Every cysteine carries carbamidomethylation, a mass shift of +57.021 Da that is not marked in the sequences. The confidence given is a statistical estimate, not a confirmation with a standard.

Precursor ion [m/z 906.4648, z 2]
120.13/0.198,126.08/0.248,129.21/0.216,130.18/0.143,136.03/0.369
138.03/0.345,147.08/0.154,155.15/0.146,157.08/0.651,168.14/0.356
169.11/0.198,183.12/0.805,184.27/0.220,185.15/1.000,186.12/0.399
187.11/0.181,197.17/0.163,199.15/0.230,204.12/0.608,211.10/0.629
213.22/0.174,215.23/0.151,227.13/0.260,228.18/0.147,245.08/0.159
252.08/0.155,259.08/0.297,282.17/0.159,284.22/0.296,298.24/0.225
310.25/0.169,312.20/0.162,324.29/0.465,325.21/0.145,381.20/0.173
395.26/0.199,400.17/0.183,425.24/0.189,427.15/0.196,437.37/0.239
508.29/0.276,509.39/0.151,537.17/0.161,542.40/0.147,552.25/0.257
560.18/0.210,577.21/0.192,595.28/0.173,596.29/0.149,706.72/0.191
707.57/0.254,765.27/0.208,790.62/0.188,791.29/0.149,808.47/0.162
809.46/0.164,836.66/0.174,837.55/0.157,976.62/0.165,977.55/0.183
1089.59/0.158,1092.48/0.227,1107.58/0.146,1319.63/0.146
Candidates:
#1 AIVPILLDANVST[+79.9663]YDK, 60%
#2 AIVPILLDANVS[+79.9663]TYDK, 35%
Localization is not certain.
Protein match: Syntaxin-binding protein 1 (STXBP1, P61764)
Residues: 389-404
Species: Homo sapiens
Labelled peaks for the first candidate:
120.13/0.198 <n/a>,126.08/0.248 <n/a>,129.21/0.216 <y1-H2O>,130.18/0.143 <n/a>,136.03/0.369 <imm Y>
138.03/0.345 <n/a>,147.08/0.154 <y1>,155.15/0.146 <n/a>,157.08/0.651 <a2>,168.14/0.356 <n/a>
169.11/0.198 <n/a>,183.12/0.805 <n/a>,184.27/0.220 <n/a>,185.15/1.000 <b2>,186.12/0.399 <n/a>
187.11/0.181 <n/a>,197.17/0.163 <n/a>,199.15/0.230 <n/a>,204.12/0.608 <n/a>,211.10/0.629 <n/a>
213.22/0.174 <n/a>,215.23/0.151 <n/a>,227.13/0.260 <n/a>,228.18/0.147 <n/a>,245.08/0.159 <y2-NH3>
252.08/0.155 <n/a>,259.08/0.297 <n/a>,282.17/0.159 <n/a>,284.22/0.296 <b3>,298.24/0.225 <n/a>
310.25/0.169 <n/a>,312.20/0.162 <n/a>,324.29/0.465 <n/a>,325.21/0.145 <n/a>,381.20/0.173 <b4>
395.26/0.199 <n/a>,400.17/0.183 <n/a>,425.24/0.189 <y3>,427.15/0.196 <n/a>,437.37/0.239 <n/a>
508.29/0.276 <y4-H3PO4>,509.39/0.151 <n/a>,537.17/0.161 <n/a>,542.40/0.147 <n/a>,552.25/0.257 <n/a>
560.18/0.210 <n/a>,577.21/0.192 <n/a>,595.28/0.173 <y5-H3PO4>,596.29/0.149 <n/a>,706.72/0.191 <n/a>
707.57/0.254 <n/a>,765.27/0.208 <n/a>,790.62/0.188 <n/a>,791.29/0.149 <n/a>,808.47/0.162 <y7-H3PO4>
809.46/0.164 <n/a>,836.66/0.174 <n/a>,837.55/0.157 <n/a>,976.62/0.165 <n/a>,977.55/0.183 <y8>
1089.59/0.158 <n/a>,1092.48/0.227 <y9>,1107.58/0.146 <y10-H3PO4>,1319.63/0.146 <n/a>

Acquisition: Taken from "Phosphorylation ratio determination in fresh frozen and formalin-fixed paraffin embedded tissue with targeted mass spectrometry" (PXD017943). Sample species: Homo sapiens. Experimental condition: material: fresh frozen brain tissue; clinical group: normal brain. Instrument: Orbitrap Fusion Lumos. Expect fragment mass errors of up to 0.5 m/z.